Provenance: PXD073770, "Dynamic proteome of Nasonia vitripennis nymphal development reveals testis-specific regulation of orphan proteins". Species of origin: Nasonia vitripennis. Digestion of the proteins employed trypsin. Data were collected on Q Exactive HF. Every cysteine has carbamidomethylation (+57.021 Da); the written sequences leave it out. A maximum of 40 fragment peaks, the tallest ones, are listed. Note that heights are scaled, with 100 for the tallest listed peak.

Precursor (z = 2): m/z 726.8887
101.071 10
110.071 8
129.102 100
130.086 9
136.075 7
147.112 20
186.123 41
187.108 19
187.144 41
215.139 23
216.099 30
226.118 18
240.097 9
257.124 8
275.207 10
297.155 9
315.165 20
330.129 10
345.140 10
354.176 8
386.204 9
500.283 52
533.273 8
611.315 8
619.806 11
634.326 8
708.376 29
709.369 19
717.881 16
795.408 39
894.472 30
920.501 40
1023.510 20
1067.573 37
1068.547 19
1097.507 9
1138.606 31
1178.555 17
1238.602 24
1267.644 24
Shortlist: {"GKEAFSDGVTSVKK": 0.90}
Modified residues: none
Formula: C63H105N17O22
Error: +0.6 ppm
Intensity explained: 46%
Precursor neutral mass: 1451.763 Da
Identified fragments:
101.071 10 unknown
110.071 8 unknown
129.102 100 y_1-H2O+
130.086 9 y_1-NH3+
136.075 7 unknown
147.112 20 y_1+
186.123 41 b_2+
187.108 19 unknown
187.144 41 unknown
215.139 23 unknown
216.099 30 unknown
226.118 18 unknown
240.097 9 unknown
257.124 8 unknown
275.207 10 y_2+
297.155 9 b_3-H2O+
315.165 20 b_3+
330.129 10 unknown
345.140 10 unknown
354.176 8 unknown
386.204 9 b_4+
500.283 52 unknown
533.273 8 b_5+
611.315 8 unknown
619.806 11 unknown
634.326 8 y_12++
708.376 29 unknown
709.369 19 unknown
717.881 16 prec-H2O++
795.408 39 unknown
894.472 30 unknown
920.501 40 y_9+
1023.510 20 unknown
1067.573 37 y_10+
1068.547 19 unknown
1097.507 9 unknown
1138.606 31 y_11+
1178.555 17 b_12+
1238.602 24 unknown
1267.644 24 y_12+